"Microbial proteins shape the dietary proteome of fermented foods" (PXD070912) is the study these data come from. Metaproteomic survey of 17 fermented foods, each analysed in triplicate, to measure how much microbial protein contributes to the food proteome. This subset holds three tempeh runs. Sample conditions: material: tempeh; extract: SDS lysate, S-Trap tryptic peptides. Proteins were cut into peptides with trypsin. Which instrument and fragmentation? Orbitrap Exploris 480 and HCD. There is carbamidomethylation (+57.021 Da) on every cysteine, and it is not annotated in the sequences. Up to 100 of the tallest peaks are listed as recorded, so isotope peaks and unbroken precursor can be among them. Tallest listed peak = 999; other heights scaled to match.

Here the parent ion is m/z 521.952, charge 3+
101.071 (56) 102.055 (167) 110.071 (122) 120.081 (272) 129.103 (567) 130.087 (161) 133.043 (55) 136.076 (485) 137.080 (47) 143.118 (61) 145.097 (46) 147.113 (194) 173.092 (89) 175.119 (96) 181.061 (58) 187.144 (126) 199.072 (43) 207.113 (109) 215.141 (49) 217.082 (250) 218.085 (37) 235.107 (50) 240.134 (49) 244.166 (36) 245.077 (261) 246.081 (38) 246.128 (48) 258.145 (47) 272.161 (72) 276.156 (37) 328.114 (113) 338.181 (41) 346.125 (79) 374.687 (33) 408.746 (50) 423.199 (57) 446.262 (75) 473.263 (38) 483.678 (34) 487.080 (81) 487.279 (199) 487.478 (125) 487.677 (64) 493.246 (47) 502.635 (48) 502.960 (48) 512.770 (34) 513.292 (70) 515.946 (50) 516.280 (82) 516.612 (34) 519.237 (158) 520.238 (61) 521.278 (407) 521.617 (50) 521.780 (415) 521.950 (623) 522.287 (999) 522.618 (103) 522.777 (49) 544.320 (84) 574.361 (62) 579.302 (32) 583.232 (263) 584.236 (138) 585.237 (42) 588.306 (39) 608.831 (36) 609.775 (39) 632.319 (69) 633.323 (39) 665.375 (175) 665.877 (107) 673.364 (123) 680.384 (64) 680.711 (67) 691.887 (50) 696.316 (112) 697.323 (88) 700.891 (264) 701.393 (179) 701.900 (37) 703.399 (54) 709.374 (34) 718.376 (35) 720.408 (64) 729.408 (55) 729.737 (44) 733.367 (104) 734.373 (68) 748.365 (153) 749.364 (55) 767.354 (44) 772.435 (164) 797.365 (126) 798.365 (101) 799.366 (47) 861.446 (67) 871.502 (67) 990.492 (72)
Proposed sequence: YAIREDIEKGIEK, 99%
Formula: C69H114N18O23; Monoisotopic mass: 1562.8304 Da; Backbone bonds with an ion: 10 of 12; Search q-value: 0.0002
Fragment assignments: precursor^3+ isotope (522.29) | precursor^3+ (521.95) | y1-H2O (129.10) | Imm-Y (136.08) | y12^2+ (700.89) | y1 (147.11) | y12^2+ isotope (701.39) | y11^2+ (665.38) | Imm-E (102.06) | y1-NH3 (130.09) | b6 (748.37) | a2 (207.11) | y11^2+ isotope (665.88) | precursor^3+ 2nd isotope (522.62) | precursor-NH3^3+ (516.28) | y4 (446.26) | b8 (990.49) | b7 (861.45) | y5 (574.36) | b6 isotope (749.36) | y6 (703.40) | b2 (235.11) | y12-H2O^2+ (691.89) | precursor-H2O^3+ (515.95) | y7^2+ (408.75) | y2-H2O (258.15) | Imm-Y isotope (137.08) | b10^2+ (588.31) | y2 (276.16) | y12^2+ 2nd isotope (701.90) | y10^2+ (608.83) | b12^2+ (709.37) | precursor-NH3^3+ isotope (516.61) | b6^2+ (374.69) | b10-H2O^2+ (579.30)